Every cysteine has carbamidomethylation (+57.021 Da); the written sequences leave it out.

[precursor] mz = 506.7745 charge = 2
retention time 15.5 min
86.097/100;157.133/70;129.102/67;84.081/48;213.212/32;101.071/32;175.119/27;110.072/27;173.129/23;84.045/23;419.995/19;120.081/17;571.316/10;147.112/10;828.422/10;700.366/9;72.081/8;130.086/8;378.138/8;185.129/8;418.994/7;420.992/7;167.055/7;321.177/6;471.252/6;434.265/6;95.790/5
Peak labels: 147.112 is y1+ +K | 321.177 is y3+ +SS | 434.265 is y4+ +L | 571.316 is y5+ +H | 700.366 is y6+ +E | 828.422 is y7+ +Q | 471.252 is y8++ +I | 185.129 is b2+ +AI | 129.102 is y1-H2O+ | 130.086 is y1-NH3+ | 157.133 is a2+ | 84.045 is imm. E-H2O | 84.081 is imm. K-NH3 | 86.097 is imm. L/I | 101.071 is imm. Q | 110.072 is imm. H
Ranked matches:
#1 AIQEHLSSK (99%)
Mods: none
Monoisotopic mass: 1011.5349 Da
Explained intensity: 74%
Bonds covered: 7 of 8
Measured neutral mass: 1011.534 Da
Order taken from the database: none

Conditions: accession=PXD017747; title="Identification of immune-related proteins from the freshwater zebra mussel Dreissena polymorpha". organism=Dreissena polymorpha. Proteins were digested with trypsin. Instrument of acquisition: Q Exactive HF.